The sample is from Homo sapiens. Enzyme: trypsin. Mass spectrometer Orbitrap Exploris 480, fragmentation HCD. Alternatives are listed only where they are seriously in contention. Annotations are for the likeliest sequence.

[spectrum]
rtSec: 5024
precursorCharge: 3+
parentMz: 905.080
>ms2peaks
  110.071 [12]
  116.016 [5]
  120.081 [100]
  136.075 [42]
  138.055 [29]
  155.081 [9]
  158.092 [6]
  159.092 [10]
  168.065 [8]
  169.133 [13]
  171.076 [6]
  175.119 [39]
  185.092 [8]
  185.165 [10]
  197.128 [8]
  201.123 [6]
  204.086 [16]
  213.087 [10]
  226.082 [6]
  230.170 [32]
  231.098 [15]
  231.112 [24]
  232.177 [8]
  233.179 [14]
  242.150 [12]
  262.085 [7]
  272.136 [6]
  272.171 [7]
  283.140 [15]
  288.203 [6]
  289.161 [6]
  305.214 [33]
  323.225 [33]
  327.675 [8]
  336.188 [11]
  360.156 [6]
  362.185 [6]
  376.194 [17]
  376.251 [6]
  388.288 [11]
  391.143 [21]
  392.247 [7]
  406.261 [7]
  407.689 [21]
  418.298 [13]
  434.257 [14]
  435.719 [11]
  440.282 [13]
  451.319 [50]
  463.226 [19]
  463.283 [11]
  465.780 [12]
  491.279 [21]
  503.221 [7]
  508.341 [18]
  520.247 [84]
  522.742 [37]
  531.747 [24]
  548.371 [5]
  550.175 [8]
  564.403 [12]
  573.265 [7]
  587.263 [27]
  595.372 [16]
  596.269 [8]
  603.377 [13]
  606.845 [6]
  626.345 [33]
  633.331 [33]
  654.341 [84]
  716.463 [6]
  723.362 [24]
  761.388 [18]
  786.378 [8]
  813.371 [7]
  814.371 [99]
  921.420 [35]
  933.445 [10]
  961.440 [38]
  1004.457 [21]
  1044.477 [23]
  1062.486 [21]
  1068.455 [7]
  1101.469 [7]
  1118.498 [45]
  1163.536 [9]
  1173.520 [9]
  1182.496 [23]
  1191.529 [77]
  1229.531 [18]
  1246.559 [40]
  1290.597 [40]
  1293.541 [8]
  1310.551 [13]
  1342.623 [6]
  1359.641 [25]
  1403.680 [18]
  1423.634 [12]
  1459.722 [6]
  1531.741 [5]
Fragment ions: 120.081 immonium F, 136.075 immonium Y, 158.092 y1-NH3+, 175.119 y1+, 213.087 int. TE-H2O, 231.098 int. TE, 242.150 int. LQ, 262.085 int. NM(ox), 272.136 y2-NH3+, 289.161 y2+, 305.214 intact tag, 376.194 y3+, 406.261 a1+, 434.257 b1+, 463.226 y4+, 463.283 a2+, 491.279 b2+, 503.221 y5-NH3+, 520.247 y5+, 550.175 int. QNM(ox)C(cam), 626.345 a3+, 633.331 y6+, 654.341 b3+, 761.388 y7+, 786.378 a4+, 814.371 b4+, 921.420 y8+, 933.445 a5+, 961.440 b5+, 1004.457 y9-CH4SO+, 1044.477 b6-H2O+, 1062.486 b6+, 1068.455 y9+, 1118.498 y10-CH4SO+, 1163.536 a7+, 1173.520 b7-H2O+, 1182.496 y10+, 1191.529 b7+, 1246.559 y11-CH4SO+, 1290.597 b8+, 1310.551 y11+, 1359.641 y12-CH4SO+, 1403.680 b9+, 1423.634 y12+, 1531.741 b10+
Proposed peptide: (tmtpro)-EGYC(cam)FTEVLQNM(ox)C(cam)QIGSSNR
Match probability: 0.99
Theoretical neutral mass: 2712.2267 Da
Intensity explained: 62%
Bonds covered: 19 of 19
Protein's organism: Homo sapiens
Observed mass: 2712.218 Da